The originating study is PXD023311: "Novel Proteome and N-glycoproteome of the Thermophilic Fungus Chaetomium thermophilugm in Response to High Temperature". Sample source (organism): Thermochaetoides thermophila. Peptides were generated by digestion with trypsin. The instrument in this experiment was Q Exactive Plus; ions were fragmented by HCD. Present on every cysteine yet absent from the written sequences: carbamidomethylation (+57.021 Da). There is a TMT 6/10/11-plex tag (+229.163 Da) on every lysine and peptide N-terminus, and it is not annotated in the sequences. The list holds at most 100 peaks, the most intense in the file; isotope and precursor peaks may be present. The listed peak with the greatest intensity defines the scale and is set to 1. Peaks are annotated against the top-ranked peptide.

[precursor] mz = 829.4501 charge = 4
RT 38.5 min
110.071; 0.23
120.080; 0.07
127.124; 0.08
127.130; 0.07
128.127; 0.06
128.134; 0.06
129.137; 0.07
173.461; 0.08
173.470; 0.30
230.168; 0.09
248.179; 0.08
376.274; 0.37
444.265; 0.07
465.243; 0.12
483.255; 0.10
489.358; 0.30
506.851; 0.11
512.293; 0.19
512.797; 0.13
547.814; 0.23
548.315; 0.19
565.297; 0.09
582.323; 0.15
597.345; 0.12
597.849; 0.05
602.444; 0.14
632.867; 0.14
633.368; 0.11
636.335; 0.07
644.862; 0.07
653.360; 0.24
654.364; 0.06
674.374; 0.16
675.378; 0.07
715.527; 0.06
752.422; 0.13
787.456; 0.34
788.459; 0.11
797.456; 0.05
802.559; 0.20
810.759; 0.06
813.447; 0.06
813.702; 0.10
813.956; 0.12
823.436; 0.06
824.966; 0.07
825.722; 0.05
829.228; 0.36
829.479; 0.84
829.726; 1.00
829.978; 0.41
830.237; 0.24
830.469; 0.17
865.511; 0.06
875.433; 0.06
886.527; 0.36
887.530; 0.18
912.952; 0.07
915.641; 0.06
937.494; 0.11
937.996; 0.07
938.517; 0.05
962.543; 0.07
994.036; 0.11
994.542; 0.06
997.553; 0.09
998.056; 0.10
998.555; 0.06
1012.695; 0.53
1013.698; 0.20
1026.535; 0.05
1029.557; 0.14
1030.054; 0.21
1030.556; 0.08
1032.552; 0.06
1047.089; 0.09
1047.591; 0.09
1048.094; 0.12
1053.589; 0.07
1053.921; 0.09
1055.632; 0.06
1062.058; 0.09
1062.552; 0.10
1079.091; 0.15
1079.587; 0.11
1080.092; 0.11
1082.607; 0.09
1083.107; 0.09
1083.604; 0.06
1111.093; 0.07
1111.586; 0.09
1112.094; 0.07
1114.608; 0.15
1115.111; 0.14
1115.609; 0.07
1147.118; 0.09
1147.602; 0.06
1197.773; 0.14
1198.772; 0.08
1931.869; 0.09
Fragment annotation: 912.95 (y13²⁺), 1111.09 (y17²⁺), 444.27 (b2 +VD), 674.37 (b4 +VM), 787.46 (b5 +I), 886.53 (b6 +V), 512.29 (b7²⁺ +H), 547.81 (b8²⁺ +A), 597.35 (b9²⁺ +V), 632.87 (b10²⁺ +A), 1079.09 (y17-CH4SO²⁺), 813.45 (parent-CH4SO⁴⁺), 110.07 (immonium H), 230.17 (cleaved tag), 127.12 (reporter ion), 127.13 (reporter ion), 128.13 (reporter ion), 128.13 (reporter ion), 129.14 (reporter ion), 512.80 (b7²⁺ isotope), 548.32 (b8²⁺ isotope), 597.85 (b9²⁺ isotope), 633.37 (b10²⁺ isotope), 675.38 (b4 isotope), 788.46 (b5 isotope), 813.70 (parent-CH4SO⁴⁺ isotope), 813.96 (parent-CH4SO⁴⁺ 2nd isotope), 887.53 (b6 isotope), 1079.59 (y17-CH4SO²⁺ isotope), 1080.09 (y17-CH4SO²⁺ 2nd isotope), 1111.59 (y17²⁺ isotope), 1112.09 (y17²⁺ 2nd isotope)
Peptide candidates: {"VDVMIVHAVALLDELDKELNVM(+15.99)AM(+15.99)R": 0.99}
Modifications: oxidation on M22 and oxidation on M24 | Elemental formula: C139[13C]8H250N34[15N]2O43S3 | Calculated monoisotopic mass: 3313.7854 Da | Precursor error: -4.2 ppm | Bonds covered: 9 of 24 | Protein: Nucleolar protein 58 (CTHT_0006520, G0RYF6) | Residues: 161-185 | Observed mass: 3313.771 Da